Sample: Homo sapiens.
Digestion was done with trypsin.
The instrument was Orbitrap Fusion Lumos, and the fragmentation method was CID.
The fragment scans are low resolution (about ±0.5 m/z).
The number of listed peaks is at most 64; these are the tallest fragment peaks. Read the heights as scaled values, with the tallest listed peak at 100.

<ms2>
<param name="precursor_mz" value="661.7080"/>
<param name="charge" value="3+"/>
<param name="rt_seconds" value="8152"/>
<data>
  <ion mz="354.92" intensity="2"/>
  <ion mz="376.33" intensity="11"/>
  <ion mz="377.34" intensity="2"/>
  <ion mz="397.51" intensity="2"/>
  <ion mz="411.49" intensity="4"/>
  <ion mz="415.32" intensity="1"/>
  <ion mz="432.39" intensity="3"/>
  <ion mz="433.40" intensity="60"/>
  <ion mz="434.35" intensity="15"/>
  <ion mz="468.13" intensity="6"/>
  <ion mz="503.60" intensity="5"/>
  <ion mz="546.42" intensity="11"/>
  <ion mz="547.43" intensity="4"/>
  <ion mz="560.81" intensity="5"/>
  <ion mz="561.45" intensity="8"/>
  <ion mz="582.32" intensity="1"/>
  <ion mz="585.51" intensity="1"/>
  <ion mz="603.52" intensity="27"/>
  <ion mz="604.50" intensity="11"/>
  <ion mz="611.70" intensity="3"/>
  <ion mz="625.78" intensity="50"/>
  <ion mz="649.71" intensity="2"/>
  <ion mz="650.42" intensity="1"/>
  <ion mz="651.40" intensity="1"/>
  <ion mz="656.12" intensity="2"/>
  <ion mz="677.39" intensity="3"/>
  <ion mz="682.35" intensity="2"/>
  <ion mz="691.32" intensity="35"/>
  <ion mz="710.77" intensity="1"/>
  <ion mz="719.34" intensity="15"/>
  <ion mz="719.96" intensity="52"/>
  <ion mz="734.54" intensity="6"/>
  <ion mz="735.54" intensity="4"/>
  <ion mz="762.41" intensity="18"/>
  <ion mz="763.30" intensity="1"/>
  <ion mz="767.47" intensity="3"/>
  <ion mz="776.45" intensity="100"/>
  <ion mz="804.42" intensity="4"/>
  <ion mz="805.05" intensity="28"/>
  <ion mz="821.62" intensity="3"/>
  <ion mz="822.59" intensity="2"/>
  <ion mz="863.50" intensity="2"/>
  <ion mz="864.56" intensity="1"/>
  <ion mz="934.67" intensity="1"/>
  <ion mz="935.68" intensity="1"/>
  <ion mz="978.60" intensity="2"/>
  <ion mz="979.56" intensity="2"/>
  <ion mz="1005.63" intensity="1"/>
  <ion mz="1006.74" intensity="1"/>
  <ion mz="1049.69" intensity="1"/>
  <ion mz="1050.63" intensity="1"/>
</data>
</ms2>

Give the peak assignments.
376.33 (y1 +K(+229.16)); 433.40 (y2 +G); 546.42 (y3 +L); 603.52 (y4 +G); 734.54 (y5 +M); 863.50 (y6 +E); 432.39 (y6(2+)); 978.60 (y7 +D); 821.62 (b6); 411.49 (b6(2+)); 934.67 (b7 +L); 503.60 (b8(2+) +A); 560.81 (b9(2+) +D); 625.78 (b10(2+) +E); 691.32 (b11(2+) +M); 719.34 (b12(2+) +G); 377.34 (y1 13C); 434.35 (y2 13C); 547.43 (y3 13C); 604.50 (y4 13C); 864.56 (y6 13C)

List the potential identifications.
(+229.16)-HGLNGILADEMGLGK(+229.16) [confident]

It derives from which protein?
SWI/SNF-related matrix-associated actin-dependent regulator of chromatin subfamily A containing DEAD/H box 1 (SMARCAD1, Q9H4L7), residues 514 to 528.

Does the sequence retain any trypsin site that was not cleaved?
None.

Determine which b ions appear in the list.
b6, b7, b8, b9, b10, b11 and b12.

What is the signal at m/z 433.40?
The peak at m/z 433.40 is assigned to y2, which represents the last 2 residues (GK), charge 1+.